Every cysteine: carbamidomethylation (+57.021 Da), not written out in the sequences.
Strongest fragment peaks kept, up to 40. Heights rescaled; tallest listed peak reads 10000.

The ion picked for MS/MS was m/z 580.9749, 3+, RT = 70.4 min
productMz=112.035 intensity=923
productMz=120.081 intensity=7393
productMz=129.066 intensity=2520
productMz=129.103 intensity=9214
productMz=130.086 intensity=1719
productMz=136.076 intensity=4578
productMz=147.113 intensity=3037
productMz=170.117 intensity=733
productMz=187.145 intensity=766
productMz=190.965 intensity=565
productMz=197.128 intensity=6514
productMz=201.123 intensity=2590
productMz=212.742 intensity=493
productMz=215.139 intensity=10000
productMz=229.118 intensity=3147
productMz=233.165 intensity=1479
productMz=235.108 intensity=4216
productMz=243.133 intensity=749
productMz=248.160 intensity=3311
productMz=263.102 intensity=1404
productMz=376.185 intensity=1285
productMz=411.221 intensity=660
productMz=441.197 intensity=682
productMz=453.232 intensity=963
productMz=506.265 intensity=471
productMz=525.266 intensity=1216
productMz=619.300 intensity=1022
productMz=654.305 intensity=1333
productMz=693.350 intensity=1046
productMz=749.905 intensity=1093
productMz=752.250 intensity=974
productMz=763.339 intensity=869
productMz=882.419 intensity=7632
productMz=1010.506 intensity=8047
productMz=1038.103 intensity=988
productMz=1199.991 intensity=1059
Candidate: EIIDFIKDLENYTK
Est. probability: 0.99
Theoretical neutral mass: 1739.8982 Da
Bond coverage: 9 of 13
Source protein: TldD/PmbA (TPE_2187, S6A4Q5)
Location: 117-130
Order not fixed by the main ion series: E1-I2, D4-I6, D8-L9
Ions assigned: immonium F = 120.08; y1-H2O = 129.10; y1-NH3 = 130.09; immonium Y = 136.08; y1 = 147.11; internal ID-CO = 201.12; a2 = 215.14; internal ID = 229.12; internal DF-CO = 235.11; b2 = 243.13; y2 = 248.16; internal DF = 263.10; internal IDF = 376.19; y3 = 411.22; b4-H2O = 453.23; y4 = 525.27; y5 = 654.31; y11++ = 693.35; y7 = 882.42; y8 = 1010.51

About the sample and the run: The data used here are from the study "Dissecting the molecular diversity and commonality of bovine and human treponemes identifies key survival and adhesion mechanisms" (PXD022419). Conditions of this sample: organism: Treponema pedis; material: cell pellet. Proteolytic enzyme: trypsin. Mass spectrometer: Q Exactive.